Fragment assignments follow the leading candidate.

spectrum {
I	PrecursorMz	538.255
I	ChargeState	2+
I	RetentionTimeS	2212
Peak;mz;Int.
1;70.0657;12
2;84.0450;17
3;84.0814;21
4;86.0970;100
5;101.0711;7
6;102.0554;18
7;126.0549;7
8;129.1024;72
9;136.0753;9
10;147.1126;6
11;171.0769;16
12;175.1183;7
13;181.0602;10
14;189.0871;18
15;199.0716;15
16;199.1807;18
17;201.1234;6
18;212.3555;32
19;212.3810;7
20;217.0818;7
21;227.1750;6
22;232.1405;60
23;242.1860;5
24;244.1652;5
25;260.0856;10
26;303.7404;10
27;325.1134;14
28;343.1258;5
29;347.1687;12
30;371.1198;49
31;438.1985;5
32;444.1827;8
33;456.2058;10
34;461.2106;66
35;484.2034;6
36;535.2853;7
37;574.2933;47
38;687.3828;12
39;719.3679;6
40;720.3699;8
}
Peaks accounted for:
84.05	imm E-18
86.10	imm L/I
102.06	a1
175.12	y1
189.09	a2
199.07	b2-18
199.18	int(LI-28)
217.08	b2
227.18	int(LI)
232.14	y2
260.09	int(SGD)
347.17	y3
371.12	b4-18
444.18	y4-17
461.21	y4
484.20	b5-18
574.29	y5
687.38	y6
Top hit: ESGDLINDGR
Assignment confidence: firm
Runners-up: none
Formula: C42H70N14O19
Monoisotopic mass: 1074.4942 Da
Share of listed intensity explained: 63%
Bonds covered: 7 of 9
From protein: Ribonuclease J (rnj, A0ABM9MYS1)
Observed mass: 1074.495 Da
Residues the ladder does not order: E1-S2, G3-D4

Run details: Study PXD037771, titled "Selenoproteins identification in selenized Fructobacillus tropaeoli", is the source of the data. The sample was taken from Fructobacillus tropaeoli. Conditions of this sample: strain: CRL 2034; material: cell-free extract; medium: MRSf; time: 24 h growth; extract: size-exclusion chromatography selenium peak fraction, trypsin digest. Digestion was done with trypsin. MS/MS on Q Exactive HF, fragmentation by HCD.